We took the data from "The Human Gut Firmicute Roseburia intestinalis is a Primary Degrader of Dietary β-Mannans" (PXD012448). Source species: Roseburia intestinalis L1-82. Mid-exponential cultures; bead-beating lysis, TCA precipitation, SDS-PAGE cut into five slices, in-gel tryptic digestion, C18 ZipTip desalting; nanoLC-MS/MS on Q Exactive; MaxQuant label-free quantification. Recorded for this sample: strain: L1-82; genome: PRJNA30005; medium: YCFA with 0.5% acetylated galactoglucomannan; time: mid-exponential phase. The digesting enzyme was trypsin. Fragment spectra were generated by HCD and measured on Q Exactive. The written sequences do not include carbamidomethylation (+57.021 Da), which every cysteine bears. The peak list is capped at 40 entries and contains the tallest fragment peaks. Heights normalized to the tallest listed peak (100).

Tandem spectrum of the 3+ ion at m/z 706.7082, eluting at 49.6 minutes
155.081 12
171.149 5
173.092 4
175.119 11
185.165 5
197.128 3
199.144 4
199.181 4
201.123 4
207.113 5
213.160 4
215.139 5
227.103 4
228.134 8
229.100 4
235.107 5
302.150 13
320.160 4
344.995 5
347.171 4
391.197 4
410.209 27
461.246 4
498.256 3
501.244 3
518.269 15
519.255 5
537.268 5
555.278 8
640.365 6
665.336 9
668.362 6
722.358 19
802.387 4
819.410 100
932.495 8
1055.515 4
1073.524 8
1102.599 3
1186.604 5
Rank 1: ATFAQPETGLGIIPGFGGTQR (99%)
Modifications: none
Formula: C95H148N26O29
Explained intensity: 81%
Measured neutral mass: 2117.103 Da
Peptide ends: one end was not made by the enzyme
Residues whose order the peaks leave open: A1-T2, P6-L10, G18-Q20
Matched peaks: 155.081 (b_2-H2O+) | 173.092 (b_2+) | 175.119 (y_1+) | 227.103 (internal PE) | 228.134 (internal GLG) | 302.150 (b_3-H2O+) | 320.160 (b_3+) | 347.171 (internal FAQ) | 391.197 (b_4+) | 410.209 (y_8++) | 461.246 (y_4+) | 498.256 (internal PETGL) | 501.244 (b_5-H2O+) | 518.269 (y_5+) | 519.255 (b_5+) | 555.278 (internal PETGLG) | 665.336 (y_6+) | 722.358 (y_7+) | 802.387 (y_8-NH3+) | 819.410 (y_8+) | 932.495 (y_9+) | 1055.515 (b_11-H2O+) | 1073.524 (b_11+) | 1102.599 (y_11+) | 1186.604 (b_12+)